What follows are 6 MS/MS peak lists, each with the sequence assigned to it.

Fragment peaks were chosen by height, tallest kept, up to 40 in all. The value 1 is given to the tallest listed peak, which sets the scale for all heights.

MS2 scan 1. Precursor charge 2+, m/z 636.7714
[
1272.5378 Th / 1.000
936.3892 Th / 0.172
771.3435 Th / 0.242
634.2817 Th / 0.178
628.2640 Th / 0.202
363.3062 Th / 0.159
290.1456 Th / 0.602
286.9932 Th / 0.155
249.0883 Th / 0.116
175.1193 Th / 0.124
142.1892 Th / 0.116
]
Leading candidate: NYSHHTQDDR - 90%
Measured neutral mass: 1271.528 Da | Cleavage: one end was not made by the enzyme
Marked peaks: prec = 1272.5378; y2 = 290.1456; y6 = 771.3435; prec-NH3(2+) = 628.2640; y5 = 634.2817; y1 = 175.1193

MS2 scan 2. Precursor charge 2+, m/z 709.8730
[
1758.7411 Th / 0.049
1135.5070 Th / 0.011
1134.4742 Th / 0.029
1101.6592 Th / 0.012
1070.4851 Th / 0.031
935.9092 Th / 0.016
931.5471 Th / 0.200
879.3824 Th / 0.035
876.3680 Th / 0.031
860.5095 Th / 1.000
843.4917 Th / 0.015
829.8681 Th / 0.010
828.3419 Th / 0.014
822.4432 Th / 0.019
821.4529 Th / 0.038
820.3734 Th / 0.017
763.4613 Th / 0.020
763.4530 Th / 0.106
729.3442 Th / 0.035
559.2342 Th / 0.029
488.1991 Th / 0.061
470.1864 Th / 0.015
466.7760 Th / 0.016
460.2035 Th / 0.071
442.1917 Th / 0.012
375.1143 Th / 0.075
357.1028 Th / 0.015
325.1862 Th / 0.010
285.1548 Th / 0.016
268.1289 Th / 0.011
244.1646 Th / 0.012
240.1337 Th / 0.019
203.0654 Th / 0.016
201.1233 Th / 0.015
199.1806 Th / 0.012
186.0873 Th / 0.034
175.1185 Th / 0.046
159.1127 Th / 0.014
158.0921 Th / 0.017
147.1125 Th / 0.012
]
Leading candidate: DSDGLAPPQHLIR - 99%
Measured neutral mass: 1417.731 Da | Cleavage: one end was not made by the enzyme
Marked peaks: y7 = 860.5095; y8 = 931.5471; b4 = 375.1143; a5 = 460.2035; b5 = 488.1991; y1 = 175.1185; b6 = 559.2342; y6 = 763.4613; y1-NH3 = 158.0921; b2 = 203.0654; y7-NH3 = 843.4917; b5-H2O = 470.1864; b4-H2O = 357.1028; y10 = 1101.6592

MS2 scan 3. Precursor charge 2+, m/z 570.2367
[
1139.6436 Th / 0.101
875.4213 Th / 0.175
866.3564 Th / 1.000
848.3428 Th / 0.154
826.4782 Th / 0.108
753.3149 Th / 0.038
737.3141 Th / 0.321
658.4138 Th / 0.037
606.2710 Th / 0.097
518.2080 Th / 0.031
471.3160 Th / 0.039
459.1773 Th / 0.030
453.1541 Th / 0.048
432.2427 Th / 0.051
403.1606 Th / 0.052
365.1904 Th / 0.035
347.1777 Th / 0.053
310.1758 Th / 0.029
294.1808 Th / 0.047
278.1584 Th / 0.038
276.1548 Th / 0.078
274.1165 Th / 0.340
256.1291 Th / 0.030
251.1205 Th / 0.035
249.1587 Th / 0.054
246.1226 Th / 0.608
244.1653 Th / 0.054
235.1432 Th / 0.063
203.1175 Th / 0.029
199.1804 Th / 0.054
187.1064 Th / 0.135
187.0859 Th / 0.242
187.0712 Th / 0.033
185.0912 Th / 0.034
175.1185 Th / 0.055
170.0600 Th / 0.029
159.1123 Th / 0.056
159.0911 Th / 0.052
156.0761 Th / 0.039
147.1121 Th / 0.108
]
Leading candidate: SWEMNSEEK - 99%
Measured neutral mass: 1138.459 Da | Cleavage: one end was not made by the enzyme
Marked peaks: y7 = 866.3564; a2 = 246.1226; b2 = 274.1165; y6 = 737.3141; y7-H2O = 848.3428; y1 = 147.1121; y5 = 606.2710; y2 = 276.1548; b3 = 403.1606; immonium W = 159.0911; y8-NH3(2+) = 518.2080

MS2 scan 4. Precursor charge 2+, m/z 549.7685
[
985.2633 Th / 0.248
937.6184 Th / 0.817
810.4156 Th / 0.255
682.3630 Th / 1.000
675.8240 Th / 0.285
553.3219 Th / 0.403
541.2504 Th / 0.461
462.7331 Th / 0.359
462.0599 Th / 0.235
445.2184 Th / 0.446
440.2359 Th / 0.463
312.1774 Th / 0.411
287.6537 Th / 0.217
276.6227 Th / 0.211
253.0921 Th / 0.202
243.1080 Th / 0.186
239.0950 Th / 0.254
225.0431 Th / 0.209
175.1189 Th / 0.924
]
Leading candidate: SSNQELQHR - 99%
Measured neutral mass: 1097.522 Da | Cleavage: one end was not made by the enzyme
Marked peaks: y5 = 682.3630; y1 = 175.1189; y3 = 440.2359; prec-NH3(2+) = 541.2504; y2 = 312.1774; y4 = 553.3219; y7(2+) = 462.7331; y6 = 810.4156; int. NQ = 243.1080

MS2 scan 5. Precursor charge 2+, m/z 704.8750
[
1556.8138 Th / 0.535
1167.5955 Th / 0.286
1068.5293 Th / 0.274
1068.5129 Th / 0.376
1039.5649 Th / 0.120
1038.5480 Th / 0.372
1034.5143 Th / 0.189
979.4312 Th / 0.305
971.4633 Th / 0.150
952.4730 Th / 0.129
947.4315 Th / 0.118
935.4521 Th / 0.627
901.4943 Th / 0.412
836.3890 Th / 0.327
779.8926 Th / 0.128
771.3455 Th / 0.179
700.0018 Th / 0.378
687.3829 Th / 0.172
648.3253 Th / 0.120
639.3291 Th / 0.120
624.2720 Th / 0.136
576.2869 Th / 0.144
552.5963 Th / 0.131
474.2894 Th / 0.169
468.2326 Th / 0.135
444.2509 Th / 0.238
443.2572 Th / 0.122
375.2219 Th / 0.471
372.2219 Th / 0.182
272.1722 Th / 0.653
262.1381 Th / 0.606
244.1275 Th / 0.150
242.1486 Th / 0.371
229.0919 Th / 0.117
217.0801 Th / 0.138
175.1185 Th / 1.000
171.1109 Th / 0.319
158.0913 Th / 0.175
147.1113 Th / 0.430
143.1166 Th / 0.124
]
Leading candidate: LQEHAQEVVLDK - 99%
Measured neutral mass: 1407.735 Da | Cleavage: one end was not made by the enzyme
Marked peaks: b8 = 935.4521; y2 = 262.1381; y3 = 375.2219; y1 = 147.1113; y8 = 901.4943; y9 = 1038.5480; b2 = 242.1486; b7 = 836.3890; y10 = 1167.5955; b9 = 1034.5143; y4 = 474.2894; y2-H2O = 244.1275; b8(2+) = 468.2326; y11(2+) = 648.3253; y11-H2O(2+) = 639.3291

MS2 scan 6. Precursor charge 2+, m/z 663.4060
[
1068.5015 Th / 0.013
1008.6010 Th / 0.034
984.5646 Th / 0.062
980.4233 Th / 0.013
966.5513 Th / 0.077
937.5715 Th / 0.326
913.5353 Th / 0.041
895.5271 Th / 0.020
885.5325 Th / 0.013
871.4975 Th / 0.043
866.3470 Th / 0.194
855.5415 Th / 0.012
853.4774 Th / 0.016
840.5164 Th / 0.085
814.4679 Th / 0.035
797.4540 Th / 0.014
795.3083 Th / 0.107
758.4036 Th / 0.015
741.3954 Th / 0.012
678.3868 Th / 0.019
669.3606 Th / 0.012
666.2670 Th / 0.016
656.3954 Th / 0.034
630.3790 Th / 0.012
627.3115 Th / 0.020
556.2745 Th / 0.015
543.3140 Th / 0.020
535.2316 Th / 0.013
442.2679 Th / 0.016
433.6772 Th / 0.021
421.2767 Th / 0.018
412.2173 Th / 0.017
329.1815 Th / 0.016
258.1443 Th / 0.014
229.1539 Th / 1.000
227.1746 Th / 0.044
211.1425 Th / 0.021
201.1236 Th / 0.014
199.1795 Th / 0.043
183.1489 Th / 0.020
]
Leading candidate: ILLSQTTGVAIPL - 99%
Measured neutral mass: 1324.797 Da | Cleavage: one end was not made by the enzyme
Marked peaks: y2 = 229.1539; b10-H2O = 966.5513; b10 = 984.5646; b2 = 227.1746; a2 = 199.1795; b9 = 913.5353; b8 = 814.4679; b6 = 656.3954; y2-H2O = 211.1425; b9-H2O = 895.5271; int. LLSQ = 442.2679; int. LSQ = 329.1815; int. TGV = 258.1443; int. LS = 201.1236; a9 = 885.5325

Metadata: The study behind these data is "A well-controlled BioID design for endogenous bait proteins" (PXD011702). This sample is of Homo sapiens origin. The digesting enzyme was trypsin. Data acquired on Q Exactive. The software merged each recognised isotope cluster into one peak at charge 1.